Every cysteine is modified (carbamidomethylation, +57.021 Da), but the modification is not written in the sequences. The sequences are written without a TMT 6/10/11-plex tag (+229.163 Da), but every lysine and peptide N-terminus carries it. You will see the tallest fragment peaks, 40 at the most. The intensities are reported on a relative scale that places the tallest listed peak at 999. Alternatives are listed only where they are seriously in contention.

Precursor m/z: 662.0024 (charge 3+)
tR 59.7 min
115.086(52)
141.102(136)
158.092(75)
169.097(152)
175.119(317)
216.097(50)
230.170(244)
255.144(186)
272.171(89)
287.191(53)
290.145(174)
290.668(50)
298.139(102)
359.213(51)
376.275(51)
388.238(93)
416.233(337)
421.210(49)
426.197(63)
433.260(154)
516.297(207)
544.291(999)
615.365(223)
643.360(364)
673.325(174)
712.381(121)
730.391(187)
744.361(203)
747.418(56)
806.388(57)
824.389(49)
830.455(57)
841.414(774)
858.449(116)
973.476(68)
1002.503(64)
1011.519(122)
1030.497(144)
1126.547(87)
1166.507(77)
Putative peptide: GEQVSQN(deam)GLPAEQGSPR
Estimated confidence: almost certain, 98%
Could also be: n/a
Precursor mass error: -0.3 ppm
Bonds covered: 13 of 16
From protein: Spectrin beta chain, non-erythrocytic 1 (SPTBN1, Q01082)
Location: 2124-2140
Taxon: Homo sapiens
Residues the ladder does not order: E12-S15
Assigned peaks:
ion	m/z
y1	175.119
y2	272.171
y6	673.325
y7	744.361
y8	841.414
y8++	421.210
y10	1011.519
y11	1126.547
b1	287.191
b2	416.233
b3	544.291
b4	643.360
b5	730.391
b6	858.449
b7	973.476
b8	1030.497
y1-NH3	158.092
y2-NH3	255.144
y8-NH3	824.389
b5-H2O	712.381
a2	388.238
a3	516.297
a4	615.365
a6	830.455
a8	1002.503
int(PA-CO)	141.102
int(PA)	169.097
int(SQ)	216.097
int(PAE)	298.139
int(PAEQ)	426.197
intact tag	230.170

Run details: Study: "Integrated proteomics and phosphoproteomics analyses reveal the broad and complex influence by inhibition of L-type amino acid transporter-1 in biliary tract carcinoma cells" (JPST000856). The sample was sourced from Homo sapiens. Experimental condition: strain: KKU-213; material: biliary tract cancer cells; extract: whole proteome. Protein digestion was performed with trypsin. The peptides were measured on Q Exactive.